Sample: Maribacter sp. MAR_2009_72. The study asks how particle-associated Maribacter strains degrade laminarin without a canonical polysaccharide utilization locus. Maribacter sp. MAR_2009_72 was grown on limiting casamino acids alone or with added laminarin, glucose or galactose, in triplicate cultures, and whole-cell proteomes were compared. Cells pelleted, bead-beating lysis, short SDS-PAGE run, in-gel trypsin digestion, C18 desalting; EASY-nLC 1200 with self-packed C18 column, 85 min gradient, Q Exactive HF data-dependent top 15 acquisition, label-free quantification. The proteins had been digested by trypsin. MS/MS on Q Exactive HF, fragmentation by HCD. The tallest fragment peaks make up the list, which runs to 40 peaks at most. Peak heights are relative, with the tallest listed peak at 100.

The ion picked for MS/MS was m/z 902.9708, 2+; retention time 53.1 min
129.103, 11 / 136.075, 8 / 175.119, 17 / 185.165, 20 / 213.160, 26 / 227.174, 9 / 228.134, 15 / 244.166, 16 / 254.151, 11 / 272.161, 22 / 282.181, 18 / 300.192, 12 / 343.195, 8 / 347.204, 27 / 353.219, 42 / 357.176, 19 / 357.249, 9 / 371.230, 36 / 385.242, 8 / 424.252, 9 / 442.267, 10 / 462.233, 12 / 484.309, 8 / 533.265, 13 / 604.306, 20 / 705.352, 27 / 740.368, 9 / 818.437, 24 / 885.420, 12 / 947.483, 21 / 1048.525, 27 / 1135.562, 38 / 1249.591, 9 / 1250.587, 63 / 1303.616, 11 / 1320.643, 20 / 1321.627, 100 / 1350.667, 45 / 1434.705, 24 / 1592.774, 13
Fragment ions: 175.119 y1 | 347.204 y3 | 462.233 y4 | 533.265 y5 | 604.306 y6 | 705.352 y7 | 818.437 y8 | 947.483 y9 | 1048.525 y10 | 1135.562 y11 | 1250.587 y12 | 1321.627 y13 | 1434.705 y14 | 1592.774 y16 | 213.160 b2 | 300.192 b3 | 371.230 b4 | 484.309 b5 | 1303.616 y13-18 | 282.181 b3-18 | 353.219 b4-18 | 185.165 a2 | 254.151 int LSA-18 | 272.161 int LSA | 343.195 int SAIA | 385.242 int LSAI
Potential peptides:
- VLSAIAN(+0.98)STELTAADATR	very high
Formula: C75H129N21O30 | Calculated mass: 1803.9214 Da | Error: +3.1 ppm | Observed mass: 1803.927 Da